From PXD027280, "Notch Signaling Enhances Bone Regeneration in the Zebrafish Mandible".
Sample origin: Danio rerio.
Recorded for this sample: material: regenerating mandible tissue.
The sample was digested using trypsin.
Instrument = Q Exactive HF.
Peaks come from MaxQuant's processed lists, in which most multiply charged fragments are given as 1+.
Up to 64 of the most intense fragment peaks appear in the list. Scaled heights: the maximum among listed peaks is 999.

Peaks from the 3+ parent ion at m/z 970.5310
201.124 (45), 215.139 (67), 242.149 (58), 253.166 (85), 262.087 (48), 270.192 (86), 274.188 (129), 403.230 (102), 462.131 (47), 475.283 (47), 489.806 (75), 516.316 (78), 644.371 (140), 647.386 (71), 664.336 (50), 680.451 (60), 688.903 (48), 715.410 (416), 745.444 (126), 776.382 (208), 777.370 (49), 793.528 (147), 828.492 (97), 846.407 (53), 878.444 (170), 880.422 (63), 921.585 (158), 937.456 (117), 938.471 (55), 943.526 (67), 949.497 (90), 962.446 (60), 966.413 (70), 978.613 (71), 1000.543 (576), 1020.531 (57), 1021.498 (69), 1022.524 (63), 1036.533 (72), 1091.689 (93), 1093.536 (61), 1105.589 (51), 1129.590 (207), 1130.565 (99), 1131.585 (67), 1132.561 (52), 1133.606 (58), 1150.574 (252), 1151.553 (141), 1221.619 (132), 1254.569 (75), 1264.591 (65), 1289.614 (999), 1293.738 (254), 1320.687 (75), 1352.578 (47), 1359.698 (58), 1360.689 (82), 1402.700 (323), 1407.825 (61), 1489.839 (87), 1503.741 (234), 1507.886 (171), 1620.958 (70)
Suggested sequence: LRPVTLLQGLSDLTIC[Carbamidomethyl]EGDIAQLEVR
Certainty: confident
Alternatives: none close
Formula: C126H217N35O41S; Calculated mass: 2908.5692 Da; Error: +0.7 ppm; Backbone bonds with an ion: 19 of 25; Protein match: Titin isoform X1 (ttn.1, A0AC58GHJ4); Position in protein: 1781-1806; Species: Danio rerio; Observed mass: 2908.571 Da; Order not shown by the fragments: L1-R2, P3-L6, S11-D12, V25-R26
Fragment matches: 201.124 (internal-VT); 215.139 (internal-TL); 242.149 (internal-LQ); 253.166 (b2-NH3); 270.192 (b2); 274.188 (y2); 403.230 (y3); 462.131 (internal-C[Carbamidomethyl]EGD); 489.806 (b9^2); 516.316 (y4); 644.371 (y5); 647.386 (b12^2); 680.451 (b6); 715.410 (y6); 745.444 (b14-H2O^2); 793.528 (b7); 828.492 (y7); 921.585 (b8); 943.526 (y8); 978.613 (b9); 1000.543 (y9); 1091.689 (b10); 1129.590 (y10); 1133.606 (b21^2); 1289.614 (y11); 1293.738 (b12); 1320.687 (y24^2); 1402.700 (y12); 1503.741 (y13); 1507.886 (b14); 1620.958 (b15)